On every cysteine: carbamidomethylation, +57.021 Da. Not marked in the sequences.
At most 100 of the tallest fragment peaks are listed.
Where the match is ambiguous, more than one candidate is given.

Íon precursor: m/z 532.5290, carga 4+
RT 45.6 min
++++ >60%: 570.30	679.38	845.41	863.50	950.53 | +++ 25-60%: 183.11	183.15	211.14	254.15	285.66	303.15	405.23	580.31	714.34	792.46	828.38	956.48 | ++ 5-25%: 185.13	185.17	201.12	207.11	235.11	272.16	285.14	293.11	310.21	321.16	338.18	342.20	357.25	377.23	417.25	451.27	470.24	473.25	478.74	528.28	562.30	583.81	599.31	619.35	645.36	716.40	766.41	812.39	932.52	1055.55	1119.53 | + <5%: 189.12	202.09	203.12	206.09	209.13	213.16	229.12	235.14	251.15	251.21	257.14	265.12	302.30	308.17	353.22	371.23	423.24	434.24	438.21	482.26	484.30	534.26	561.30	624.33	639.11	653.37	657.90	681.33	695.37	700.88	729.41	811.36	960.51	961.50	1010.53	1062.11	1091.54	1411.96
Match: VLRDDDNKPLVYEPGLHF, 99%
Chemical formula: C97H147N25O29
Calculated mass: 2126.0797 Da
Share of listed intensity explained: 29%
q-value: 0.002
Cleavage: one end was not made by the enzyme
Stretches of unproven order: V1-L2, R3-D5, P9-L10, V11-E13, G15-L16, H17-F18
Ion assignments:
ion	m/z
a2	185.17
b2	213.16
y2-H2O	285.14
y5++	285.66
y2	303.15
int. GLH	308.17
int. PLV	310.21
int. PGLH	405.23
y4	473.25
b8++	478.74
y5	570.30
b10++	583.81
b5	599.31
y6-H2O	681.33
b6	714.34
b7-NH3	811.36
b7	828.38
b8	956.48

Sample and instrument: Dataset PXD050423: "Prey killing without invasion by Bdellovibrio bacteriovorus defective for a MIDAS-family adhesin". Experimental condition: organism: Escherichia coli prey with Bdellovibrio bacteriovorus predator; strain: B. bacteriovorus HD100 Δbd0875 on E. coli S17-1; material: empty bdelloplasts enriched by Percoll gradient; genotype: predator deletion of bd0875 (MIDAS adhesin). The proteins were cleaved with trypsin. Run on Q Exactive, fragmented with HCD.